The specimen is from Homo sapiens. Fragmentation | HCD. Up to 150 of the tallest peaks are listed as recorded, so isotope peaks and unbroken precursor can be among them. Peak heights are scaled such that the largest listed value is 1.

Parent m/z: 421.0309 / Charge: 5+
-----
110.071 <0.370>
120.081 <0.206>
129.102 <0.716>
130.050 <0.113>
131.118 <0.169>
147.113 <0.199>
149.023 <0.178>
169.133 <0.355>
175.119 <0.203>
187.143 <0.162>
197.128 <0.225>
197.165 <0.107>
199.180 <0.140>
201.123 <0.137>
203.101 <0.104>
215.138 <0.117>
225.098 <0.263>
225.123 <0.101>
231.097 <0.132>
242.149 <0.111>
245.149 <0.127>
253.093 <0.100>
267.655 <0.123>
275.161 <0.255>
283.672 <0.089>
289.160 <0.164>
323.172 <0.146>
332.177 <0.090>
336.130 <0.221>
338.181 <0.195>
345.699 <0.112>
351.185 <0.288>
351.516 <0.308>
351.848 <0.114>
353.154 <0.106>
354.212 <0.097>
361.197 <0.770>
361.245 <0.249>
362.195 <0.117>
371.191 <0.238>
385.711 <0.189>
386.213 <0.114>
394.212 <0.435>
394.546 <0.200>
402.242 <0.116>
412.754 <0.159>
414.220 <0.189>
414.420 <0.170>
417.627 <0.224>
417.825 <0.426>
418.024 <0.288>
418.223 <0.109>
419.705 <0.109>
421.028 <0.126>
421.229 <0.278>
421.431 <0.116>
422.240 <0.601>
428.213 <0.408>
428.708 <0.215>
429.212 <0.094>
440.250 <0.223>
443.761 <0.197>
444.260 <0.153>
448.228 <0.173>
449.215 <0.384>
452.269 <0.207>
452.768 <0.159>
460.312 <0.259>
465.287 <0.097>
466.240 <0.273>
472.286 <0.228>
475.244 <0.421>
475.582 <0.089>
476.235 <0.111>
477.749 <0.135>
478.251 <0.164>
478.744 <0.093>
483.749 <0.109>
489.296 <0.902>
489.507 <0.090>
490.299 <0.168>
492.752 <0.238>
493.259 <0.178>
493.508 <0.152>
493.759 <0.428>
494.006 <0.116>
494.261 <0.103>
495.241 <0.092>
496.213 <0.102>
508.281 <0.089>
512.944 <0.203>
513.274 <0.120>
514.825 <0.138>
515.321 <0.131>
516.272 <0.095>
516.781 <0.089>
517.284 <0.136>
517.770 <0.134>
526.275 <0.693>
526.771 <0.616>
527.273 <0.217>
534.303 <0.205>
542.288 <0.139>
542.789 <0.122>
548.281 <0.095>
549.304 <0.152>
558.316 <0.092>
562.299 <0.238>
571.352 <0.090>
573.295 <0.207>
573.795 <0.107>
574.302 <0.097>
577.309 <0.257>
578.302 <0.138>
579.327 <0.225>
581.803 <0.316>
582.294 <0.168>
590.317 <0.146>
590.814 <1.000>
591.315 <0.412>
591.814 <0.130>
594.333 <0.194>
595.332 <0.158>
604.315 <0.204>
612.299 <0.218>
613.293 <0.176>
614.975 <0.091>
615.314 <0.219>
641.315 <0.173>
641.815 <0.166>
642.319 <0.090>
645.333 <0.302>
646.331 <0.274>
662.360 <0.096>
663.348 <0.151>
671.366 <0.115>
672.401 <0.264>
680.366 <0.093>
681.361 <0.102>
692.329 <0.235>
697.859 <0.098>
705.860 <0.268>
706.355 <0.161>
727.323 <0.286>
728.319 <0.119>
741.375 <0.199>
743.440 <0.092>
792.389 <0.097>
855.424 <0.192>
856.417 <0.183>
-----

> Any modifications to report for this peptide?
No, none to report.

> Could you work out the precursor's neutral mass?
Applying (m/z − 1.00728) × 5 yields 2100.118 Da.

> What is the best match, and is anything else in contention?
{"KLQSHLLTEPVKDHNWR": "99%"}

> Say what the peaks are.
y2 361.197 | y8^2 526.275 | p-NH3^5 M+1 417.825 | y3 475.244 | y6^2 428.213 | Imm-H 110.071 | y8^3 M+1 351.516 | p-NH3^5 M+2 418.024 | y8^3 351.185 | y5 727.323 | p^5 M+1 421.229 | int(LQSH) 466.240 | b5-NH3 577.309 | p-NH3^5 417.627 | b4-NH3 440.250 | y4 612.299 | b8-H2O^2 452.269 | y1 175.119 | int(SHL) 338.181 | b5 594.333 | y6 855.424 | y10^2 641.315 | y10^2 M+1 641.815 | b5-NH3^2 289.160 | b8-H2O^2 M+1 452.768 | b9-NH3^2 517.284 | y7^2 477.749 | p^5 421.028 | b7-NH3^2 402.242 | p^5 M+2 421.431 | y8^3 M+2 351.848 | b6-NH3^2 345.699 | p-NH3^5 M+3 418.223 | int(QSH) 353.154 | y11^2 697.859 | b6^2 354.212 | y10^2 M+2 642.319